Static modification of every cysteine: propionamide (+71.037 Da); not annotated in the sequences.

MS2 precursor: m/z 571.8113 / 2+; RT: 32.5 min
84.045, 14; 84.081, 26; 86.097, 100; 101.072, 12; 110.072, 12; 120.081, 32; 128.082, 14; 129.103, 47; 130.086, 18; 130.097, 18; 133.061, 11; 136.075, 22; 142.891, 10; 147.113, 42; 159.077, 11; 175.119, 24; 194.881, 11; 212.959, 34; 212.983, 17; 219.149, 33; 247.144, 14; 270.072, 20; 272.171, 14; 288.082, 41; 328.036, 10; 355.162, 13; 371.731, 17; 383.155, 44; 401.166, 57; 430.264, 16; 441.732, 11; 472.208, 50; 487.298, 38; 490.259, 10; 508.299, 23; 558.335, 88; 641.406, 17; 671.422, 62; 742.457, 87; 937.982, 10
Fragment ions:
| m/z | ion |
|---|---|
| 175.119 | y1 +R |
| 272.171 | y2 +P |
| 487.298 | y4 +SK |
| 558.335 | y5 +A |
| 671.422 | y6 +I |
| 742.457 | y7 +A |
| 371.731 | y7++ |
| 288.082 | b3 +(+27.99)-DGS |
| 401.166 | b4 +I |
| 472.208 | b5 +A |
| 270.072 | b3-H2O |
| 383.155 | b4-H2O |
| 159.077 | internal-AS |
| 84.081 | immonium K-NH3 |
| 86.097 | immonium L/I |
Best match: (+27.99)-DGSIAIASKPR
Certainty: 0.90
Formula: C48H83N15O17
Calculated monoisotopic mass: 1141.6091 Da
Precursor mass error: -1.0 ppm
Bond coverage: 7 of 10
From protein: Succinyl-CoA:3-ketoacid-coenzyme A transferase (OXCT1, A0A3Q1LIX4)
Location: 177-187

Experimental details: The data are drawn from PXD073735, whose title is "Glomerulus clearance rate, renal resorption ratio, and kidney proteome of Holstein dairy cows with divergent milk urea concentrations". Taxonomy: Bos taurus. Sample details: strain: German Holstein; material: kidney cortex and medulla; medium: total mixed ration, 15% crude protein. For digestion, trypsin was used. Spectra from Q Exactive HF.